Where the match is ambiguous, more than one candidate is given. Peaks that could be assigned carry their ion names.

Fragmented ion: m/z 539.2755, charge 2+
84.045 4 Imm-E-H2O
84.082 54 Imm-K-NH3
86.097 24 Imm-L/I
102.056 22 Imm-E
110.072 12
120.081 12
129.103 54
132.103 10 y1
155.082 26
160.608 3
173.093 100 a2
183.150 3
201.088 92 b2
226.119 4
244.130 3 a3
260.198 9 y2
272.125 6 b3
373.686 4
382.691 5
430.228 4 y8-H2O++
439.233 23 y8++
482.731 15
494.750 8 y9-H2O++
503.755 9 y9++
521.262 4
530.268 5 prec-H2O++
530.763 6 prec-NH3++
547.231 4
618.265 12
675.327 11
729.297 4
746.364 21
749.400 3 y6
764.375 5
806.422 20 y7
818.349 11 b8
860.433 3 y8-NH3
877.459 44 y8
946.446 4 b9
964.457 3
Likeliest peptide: AEAGSRMDKL (very high)
PTMs: none; Calculated mass: 1076.5284 Da; Share of listed intensity explained: 70%; Bonds covered: 6 of 9; Measured neutral mass: 1076.536 Da; Stretches of unproven order: S5-D8

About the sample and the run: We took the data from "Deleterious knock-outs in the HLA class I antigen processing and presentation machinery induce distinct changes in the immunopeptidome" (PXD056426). The sample material stems from Homo sapiens. No protease digestion was performed before the peptides were measured. Recorded with HCD fragmentation (instrument: Q Exactive HF).